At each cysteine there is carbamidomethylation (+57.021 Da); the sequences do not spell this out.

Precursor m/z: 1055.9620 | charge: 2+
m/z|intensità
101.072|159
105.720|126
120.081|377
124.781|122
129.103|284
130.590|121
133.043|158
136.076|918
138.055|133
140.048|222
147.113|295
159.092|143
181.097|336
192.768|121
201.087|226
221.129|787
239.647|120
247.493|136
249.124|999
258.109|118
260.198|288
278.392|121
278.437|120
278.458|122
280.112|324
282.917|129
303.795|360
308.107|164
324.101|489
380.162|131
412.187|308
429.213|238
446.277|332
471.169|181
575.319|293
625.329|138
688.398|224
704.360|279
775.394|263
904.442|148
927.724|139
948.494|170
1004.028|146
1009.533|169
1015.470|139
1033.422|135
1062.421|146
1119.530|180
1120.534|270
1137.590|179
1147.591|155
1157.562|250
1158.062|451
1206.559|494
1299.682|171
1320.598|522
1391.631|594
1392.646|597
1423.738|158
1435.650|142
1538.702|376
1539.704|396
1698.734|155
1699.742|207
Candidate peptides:
1. TFYCFANSSQEAEEWIK at M+1 [favoured]
2. TFYCFAN(+0.98)SSQEAEEWIK [outside chance]
Observed mass: 2109.909 Da (M+1 peak)
Fragment annotation (top candidate): Imm-Q at 101.072, Imm-F at 120.081, y1-H2O at 129.103, Imm-C(cam) at 133.043, Imm-Y at 136.076, y1 at 147.113, Imm-W at 159.092, internal-EA at 201.087, a2 at 221.129, b2 at 249.124, internal-QE at 258.109, y2 at 260.198, internal-CF-CO at 280.112, internal-CF at 308.107, internal-YC at 324.101, b3 at 412.187, internal-EWI at 429.213, y3 at 446.277, internal-FYC at 471.169, y4 at 575.319, y5 at 704.360, y6 at 775.394, y7 at 904.442, y8-NH3 at 1015.470, y9 at 1119.530, y9 13C at 1120.534, y10 at 1206.559, y11 at 1320.598, y12 at 1391.631, y12 13C at 1392.646, y13 at 1538.702, y13 13C at 1539.704, y14 at 1698.734, y14 13C at 1699.742

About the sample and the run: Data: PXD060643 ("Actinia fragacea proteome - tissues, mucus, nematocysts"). organism=Actinia fragacea. Sample conditions: extract: SDT buffer protein extract, trypsin digest. Digestion: trypsin. MS2 spectra: HCD, acquired on Q Exactive HF.